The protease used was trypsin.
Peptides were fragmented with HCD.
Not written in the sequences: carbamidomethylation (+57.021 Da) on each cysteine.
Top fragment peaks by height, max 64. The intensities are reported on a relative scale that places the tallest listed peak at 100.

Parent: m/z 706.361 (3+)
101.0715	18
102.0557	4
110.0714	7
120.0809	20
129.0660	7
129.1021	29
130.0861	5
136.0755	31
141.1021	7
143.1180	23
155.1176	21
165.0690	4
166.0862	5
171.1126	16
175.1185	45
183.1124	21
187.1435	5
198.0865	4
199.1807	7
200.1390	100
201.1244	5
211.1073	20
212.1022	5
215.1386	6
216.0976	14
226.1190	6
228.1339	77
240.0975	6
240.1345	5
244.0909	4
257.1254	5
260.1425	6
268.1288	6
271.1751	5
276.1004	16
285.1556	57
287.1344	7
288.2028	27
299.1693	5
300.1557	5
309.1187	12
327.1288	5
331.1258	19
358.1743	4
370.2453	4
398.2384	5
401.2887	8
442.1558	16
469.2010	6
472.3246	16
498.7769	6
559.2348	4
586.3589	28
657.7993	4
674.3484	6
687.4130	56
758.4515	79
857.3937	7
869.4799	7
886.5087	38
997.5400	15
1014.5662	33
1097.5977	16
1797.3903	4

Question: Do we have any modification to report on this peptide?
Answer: Yes, modified as follows: oxidation on M10.

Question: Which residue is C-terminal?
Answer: R, that is, arginine.

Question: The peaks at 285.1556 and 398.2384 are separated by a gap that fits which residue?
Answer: Gap: 113.0828 | Match: leucine or isoleucine (L/I) | Residue mass: 113.0841

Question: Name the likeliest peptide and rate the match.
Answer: NLGIESQDVM[Oxidation]QQATNAILR [99%]

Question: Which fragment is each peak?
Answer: 101.07 imm. Q, 102.06 imm. E, 143.12 LG-CO internal, 171.11 LG internal, 175.12 y1, 198.09 SQ-H2O internal, 200.14 a2, 211.11 b2-NH3, 216.10 SQ internal, 228.13 b2, 244.09 QD internal, 257.13 QQ internal, 268.13 b3-NH3, 271.18 y2-NH3, 276.10 M[Oxidation]Q internal, 285.16 b3, 287.13 ATN internal, 288.20 y2, 299.17 NAI internal, 300.16 GIE internal, 331.13 SQD internal, 358.17 ATNA internal, 370.25 a4, 398.24 b4, 401.29 y3, 472.32 y4, 498.78 y9-H2O++, 687.41 y6, 758.45 y7, 857.39 b8, 869.48 y8-NH3, 886.51 y8, 997.54 y9-NH3, 1014.57 y9, 1097.60 y10-CH4SO

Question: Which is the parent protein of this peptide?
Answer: Probable ATP-dependent RNA helicase DDX46 (DDX46, Q7L014), residues 864 to 882.